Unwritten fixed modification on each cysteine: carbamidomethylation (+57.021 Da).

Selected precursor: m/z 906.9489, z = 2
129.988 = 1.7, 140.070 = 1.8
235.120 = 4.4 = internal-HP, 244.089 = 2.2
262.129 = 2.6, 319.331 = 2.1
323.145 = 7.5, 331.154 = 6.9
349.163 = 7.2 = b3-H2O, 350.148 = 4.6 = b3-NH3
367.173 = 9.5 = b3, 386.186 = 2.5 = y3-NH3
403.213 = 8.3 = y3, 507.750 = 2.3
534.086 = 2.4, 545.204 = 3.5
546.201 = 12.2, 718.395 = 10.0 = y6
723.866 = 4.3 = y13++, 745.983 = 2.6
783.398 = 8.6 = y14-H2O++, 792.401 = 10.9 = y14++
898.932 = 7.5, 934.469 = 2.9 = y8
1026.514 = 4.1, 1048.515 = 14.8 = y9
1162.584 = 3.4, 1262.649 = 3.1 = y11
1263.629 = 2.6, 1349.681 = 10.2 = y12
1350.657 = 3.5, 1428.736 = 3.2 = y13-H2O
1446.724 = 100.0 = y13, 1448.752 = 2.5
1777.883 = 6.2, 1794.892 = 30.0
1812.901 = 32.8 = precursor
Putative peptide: QTHPSTINTDTTIPMR (confidence 99%)
Mods: none | Monoisotopic mass: 1811.8836 Da | Error: -0.2 ppm | Intensity explained: 69% | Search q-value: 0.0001

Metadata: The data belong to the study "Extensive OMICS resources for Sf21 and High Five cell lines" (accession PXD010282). Species in the dataset: Spodoptera frugiperda and Trichoplusia ni. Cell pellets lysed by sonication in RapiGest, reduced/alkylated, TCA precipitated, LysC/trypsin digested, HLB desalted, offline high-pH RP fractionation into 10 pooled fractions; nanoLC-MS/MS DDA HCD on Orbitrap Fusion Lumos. Experimental condition: strain: High Five; material: cells; extract: tryptic peptides, high pH reversed-phase prefractionated; method: MaxQuant Andromeda peak list, HCD FTMS. Peptides were produced with trypsin as the protease. Peaks come from MaxQuant's processed lists, in which most multiply charged fragments are given as 1+.